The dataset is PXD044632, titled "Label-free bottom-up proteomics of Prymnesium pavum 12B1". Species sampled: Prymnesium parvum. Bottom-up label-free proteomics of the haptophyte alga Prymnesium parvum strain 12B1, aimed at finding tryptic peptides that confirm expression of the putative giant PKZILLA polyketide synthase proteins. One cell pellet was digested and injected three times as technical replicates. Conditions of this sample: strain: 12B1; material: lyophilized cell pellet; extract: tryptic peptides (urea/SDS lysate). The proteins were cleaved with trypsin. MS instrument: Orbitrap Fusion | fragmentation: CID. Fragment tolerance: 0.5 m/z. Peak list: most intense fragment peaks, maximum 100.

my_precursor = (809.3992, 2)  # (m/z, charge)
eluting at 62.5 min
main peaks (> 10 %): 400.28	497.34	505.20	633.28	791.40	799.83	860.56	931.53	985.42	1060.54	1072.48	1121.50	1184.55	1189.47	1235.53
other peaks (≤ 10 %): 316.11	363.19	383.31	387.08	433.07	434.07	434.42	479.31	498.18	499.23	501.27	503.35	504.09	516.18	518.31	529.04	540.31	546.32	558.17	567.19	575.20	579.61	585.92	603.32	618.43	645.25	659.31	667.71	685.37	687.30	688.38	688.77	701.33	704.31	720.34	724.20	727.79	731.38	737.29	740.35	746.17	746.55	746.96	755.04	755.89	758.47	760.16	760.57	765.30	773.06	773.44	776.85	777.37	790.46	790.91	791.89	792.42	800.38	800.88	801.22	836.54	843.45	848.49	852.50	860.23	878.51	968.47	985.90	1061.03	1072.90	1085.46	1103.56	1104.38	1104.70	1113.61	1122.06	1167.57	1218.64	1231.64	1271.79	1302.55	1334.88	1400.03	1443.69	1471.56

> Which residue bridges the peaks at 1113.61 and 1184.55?
The peaks are 70.94 apart, matching alanine (A) with residue mass 71.04.

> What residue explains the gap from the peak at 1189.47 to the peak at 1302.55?
Between the peaks lies a gap of 113.08, matching leucine or isoleucine (L/I), for which the residue mass is 113.08.

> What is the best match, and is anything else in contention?
1. SEVLEEANLQASEAK (confidence 0.99)

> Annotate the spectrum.
316.11 → b3
434.07 → y4
505.20 → y5
540.31 → b5-H2O
558.17 → b5
633.28 → y6
659.31 → a6
687.30 → b6
740.35 → b7-H2O
758.47 → b7
800.38 → p-H2O++
843.45 → y8-NH3
860.56 → y8
931.53 → y9
968.47 → b9-NH3
985.42 → b9
1060.54 → y10
1113.61 → b10
1167.57 → b11-NH3
1184.55 → b11
1189.47 → y11
1271.79 → b12
1302.55 → y12
1443.69 → a14
1471.56 → b14